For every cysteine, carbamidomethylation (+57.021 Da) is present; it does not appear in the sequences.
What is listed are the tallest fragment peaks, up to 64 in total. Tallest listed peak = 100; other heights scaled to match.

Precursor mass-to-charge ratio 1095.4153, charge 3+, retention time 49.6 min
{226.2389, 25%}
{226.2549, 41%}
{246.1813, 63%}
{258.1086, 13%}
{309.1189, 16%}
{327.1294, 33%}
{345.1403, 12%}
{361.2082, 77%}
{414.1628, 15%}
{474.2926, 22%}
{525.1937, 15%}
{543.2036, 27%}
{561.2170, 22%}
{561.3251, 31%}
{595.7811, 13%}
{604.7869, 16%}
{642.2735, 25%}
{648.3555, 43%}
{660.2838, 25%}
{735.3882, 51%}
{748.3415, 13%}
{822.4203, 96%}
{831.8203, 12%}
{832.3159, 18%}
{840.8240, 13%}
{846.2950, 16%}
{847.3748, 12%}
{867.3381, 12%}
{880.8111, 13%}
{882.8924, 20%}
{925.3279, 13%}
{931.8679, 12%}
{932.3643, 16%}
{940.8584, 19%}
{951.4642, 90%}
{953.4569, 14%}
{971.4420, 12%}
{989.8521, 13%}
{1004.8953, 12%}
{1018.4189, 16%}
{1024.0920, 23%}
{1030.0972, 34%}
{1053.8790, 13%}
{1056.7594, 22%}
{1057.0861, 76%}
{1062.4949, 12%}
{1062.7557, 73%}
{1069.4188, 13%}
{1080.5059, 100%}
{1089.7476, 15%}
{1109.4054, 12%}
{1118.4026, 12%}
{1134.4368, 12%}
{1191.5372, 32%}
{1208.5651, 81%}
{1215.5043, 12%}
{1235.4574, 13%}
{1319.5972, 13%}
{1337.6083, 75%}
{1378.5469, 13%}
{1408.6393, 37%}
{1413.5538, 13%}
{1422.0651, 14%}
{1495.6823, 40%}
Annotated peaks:
| m/z | ion |
|---|---|
| 246.1813 | y2 +VK |
| 361.2082 | y3 +D |
| 474.2926 | y4 +I |
| 561.3251 | y5 +S |
| 648.3555 | y6 +S |
| 735.3882 | y7 +S |
| 822.4203 | y8 +S |
| 951.4642 | y9 +E |
| 1080.5059 | y10 +E |
| 1208.5651 | y11 +Q |
| 604.7869 | y11++ |
| 1337.6083 | y12 +E |
| 1408.6393 | y13 +A |
| 1495.6823 | y14 +S |
| 748.3415 | y14++ |
| 345.1403 | b3 +ESQ |
| 561.2170 | b5 +SE |
| 660.2838 | b6 +V |
| 1069.4188 | b9 +KS[Phospho]N |
| 1062.4949 | y10-H2O |
| 1191.5372 | y11-NH3 |
| 595.7811 | y11-H2O++ |
| 1319.5972 | y12-H2O |
| 847.3748 | y16-H3PO4++ |
| 882.8924 | y17-H3PO4++ |
| 327.1294 | b3-H2O |
| 414.1628 | b4-H2O |
| 543.2036 | b5-H2O |
| 642.2735 | b6-H2O |
| 971.4420 | b9-H3PO4 |
| 846.2950 | b15-H3PO4++ |
| 925.3279 | b17-H3PO4++ |
| 989.8521 | b18-H3PO4++ |
| 1053.8790 | b19-H3PO4++ |
| 1118.4026 | b20-H3PO4++ |
| 1062.7557 | precursor-H3PO4+++ |
| 1089.7476 | precursor-NH3+++ |
| 258.1086 | internal-EQ |
Likeliest peptide: ESQSEVKS[Phospho]NS[Phospho]DAAS[Phospho]ESAEQEESSSSIDVK
Conf.: 0.85
Other contenders: nothing close
Modifications: phosphorylation on S8, phosphorylation on S10 and phosphorylation on S14
Cleavages seen: 17 of 28
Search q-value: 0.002
Order not shown by the fragments: E1-Q3, S4-E5, K7-N9, S10-E15, V28-K29

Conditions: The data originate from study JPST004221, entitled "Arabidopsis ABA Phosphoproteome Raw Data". The sample derives from Arabidopsis thaliana. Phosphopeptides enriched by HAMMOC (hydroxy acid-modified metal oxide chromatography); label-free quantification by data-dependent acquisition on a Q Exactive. The sample: strain: Col-0; genotype: wild type; material: root; treatment: abscisic acid (ABA); dose: 50 µM; time: 0 min; extract: phosphopeptide enrichment (HAMMOC). Proteolysis was carried out with trypsin. Acquisition: HCD on Q Exactive.